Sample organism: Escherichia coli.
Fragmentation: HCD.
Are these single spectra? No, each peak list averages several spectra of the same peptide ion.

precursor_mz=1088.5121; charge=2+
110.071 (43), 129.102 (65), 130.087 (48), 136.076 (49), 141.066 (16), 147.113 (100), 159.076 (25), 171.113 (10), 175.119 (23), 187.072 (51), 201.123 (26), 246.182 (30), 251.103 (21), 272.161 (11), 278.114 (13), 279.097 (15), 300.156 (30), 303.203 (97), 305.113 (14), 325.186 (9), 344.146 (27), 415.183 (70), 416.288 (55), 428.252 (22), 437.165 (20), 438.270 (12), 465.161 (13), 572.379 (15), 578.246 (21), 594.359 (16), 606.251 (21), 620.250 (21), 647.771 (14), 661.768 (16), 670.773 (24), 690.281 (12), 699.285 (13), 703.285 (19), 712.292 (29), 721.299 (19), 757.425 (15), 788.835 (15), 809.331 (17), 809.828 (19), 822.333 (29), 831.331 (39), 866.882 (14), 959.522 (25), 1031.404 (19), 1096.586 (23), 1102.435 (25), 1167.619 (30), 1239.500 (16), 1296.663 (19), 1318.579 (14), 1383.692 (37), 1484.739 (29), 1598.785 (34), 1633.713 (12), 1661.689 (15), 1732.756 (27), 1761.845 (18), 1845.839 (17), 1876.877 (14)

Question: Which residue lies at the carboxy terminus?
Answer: It is lysine (K).

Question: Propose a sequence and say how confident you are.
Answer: ADIDYNTSEAHTTYGVIGVK and a sodium ion in place of a proton (+21.982 Da), position not fixed by the fragments
Assignment confidence: 99%

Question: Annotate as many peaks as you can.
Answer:
- 110.071: imm(H)
- 129.102: y1-H2O
- 130.087: y1-NH3
- 136.076: imm(Y)
- 147.113: y1
- 159.076: a2
- 171.113: int. IG
- 187.072: b2
- 246.182: y2
- 251.103: int. DY-CO
- 272.161: a3
- 278.114: int. YN
- 279.097: int. DY
- 300.156: b3
- 303.203: y3
- 344.146: int. DID
- 415.183: b4
- 416.288: y4
- 572.379: y6
- 578.246: b5
- 620.250: b11 2+
- 661.768: b12-H2O 2+
- 670.773: b12 2+
- 712.292: b13-H2O 2+
- 721.299: b13 2+
- 822.333: b15-H2O 2+
- 1031.404: b9
- 1102.435: b10
- 1239.500: b11
- 1296.663: y12
- 1383.692: y13
- 1484.739: y14
- 1598.785: y15
- 1761.845: y16
- 1876.877: y17